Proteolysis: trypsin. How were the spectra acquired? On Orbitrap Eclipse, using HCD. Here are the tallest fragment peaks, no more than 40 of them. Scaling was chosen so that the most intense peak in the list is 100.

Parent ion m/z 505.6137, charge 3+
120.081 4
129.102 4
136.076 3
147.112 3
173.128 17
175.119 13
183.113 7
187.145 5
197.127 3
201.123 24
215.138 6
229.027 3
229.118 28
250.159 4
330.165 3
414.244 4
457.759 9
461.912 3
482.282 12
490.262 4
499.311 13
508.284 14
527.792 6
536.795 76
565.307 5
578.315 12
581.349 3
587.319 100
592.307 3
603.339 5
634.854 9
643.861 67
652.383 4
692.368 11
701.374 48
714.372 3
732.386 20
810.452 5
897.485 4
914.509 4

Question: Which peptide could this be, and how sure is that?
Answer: {"LDLTGTSGTAVPARR": "99%"}

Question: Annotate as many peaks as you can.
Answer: 175.12: y1 | 499.31: y4 | 250.16: y4++ | 414.24: y8++ | 914.51: y9 | 457.76: y9++ | 508.28: y10++ | 536.80: y11++ | 587.32: y12++ | 643.86: y13++ | 701.37: y14++ | 229.12: b2 | 482.28: y4-NH3 | 581.35: y5-NH3 | 652.38: y6-NH3 | 810.45: y8-NH3 | 897.49: y9-NH3 | 527.79: y11-H2O++ | 578.32: y12-H2O++ | 634.85: y13-H2O++ | 692.37: y14-H2O++ | 201.12: a2 | 187.15: internal LT-CO | 197.13: internal VP | 215.14: internal LT | 330.17: internal DLT

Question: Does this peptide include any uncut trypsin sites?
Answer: n = 1; after R14.